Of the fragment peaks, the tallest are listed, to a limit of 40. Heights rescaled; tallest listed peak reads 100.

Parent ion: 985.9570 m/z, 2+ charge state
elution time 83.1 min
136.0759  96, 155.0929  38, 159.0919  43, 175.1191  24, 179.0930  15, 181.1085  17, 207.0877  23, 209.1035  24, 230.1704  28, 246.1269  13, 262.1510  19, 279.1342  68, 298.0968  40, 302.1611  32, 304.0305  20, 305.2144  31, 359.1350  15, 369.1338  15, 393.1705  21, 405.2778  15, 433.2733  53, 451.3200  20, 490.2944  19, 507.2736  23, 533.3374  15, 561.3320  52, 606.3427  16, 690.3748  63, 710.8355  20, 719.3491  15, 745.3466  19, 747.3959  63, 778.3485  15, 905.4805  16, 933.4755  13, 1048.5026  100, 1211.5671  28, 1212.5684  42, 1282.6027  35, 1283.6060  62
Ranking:
1) [TMTpro]-QGAEGWDYAHC[Carbamidomethyl]LPY [almost certain]
Mods: a TMTpro tag on the N-terminus and carbamidomethylation on C11
Molecular formula: C83[13C]7H124N20[15N]2O26S
Share of listed intensity explained: 64%
Bonds covered: 10 of 13
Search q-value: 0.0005
Protein: Choline dehydrogenase, mitochondrial (Chdh, Q6UPE0)
Protein positions: 158-171
Peptide ends: one end was not made by the enzyme
Order taken from the database: H10-L12, P13-Y14
Ion assignments:
1048.5026  b7
136.0759  imm Y
279.1342  y2
690.3748  b4
747.3959  b5
433.2733  b1
561.3320  b3
159.0919  imm W
298.0968  internal HC[Carbamidomethyl]
1282.6027  b9
305.2144  tag ion
1211.5671  b8
209.1035  internal AH
490.2944  b2
181.1085  internal AH-CO
905.4805  a6
405.2778  a1
359.1350  internal GWD
369.1338  internal AHC[Carbamidomethyl]
533.3374  a3
933.4755  b6

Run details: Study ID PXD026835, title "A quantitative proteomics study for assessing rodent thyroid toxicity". Sample organism: Rattus norvegicus. For digestion, trypsin was used. Spectra were acquired by HCD fragmentation; the instrument was Q Exactive HF.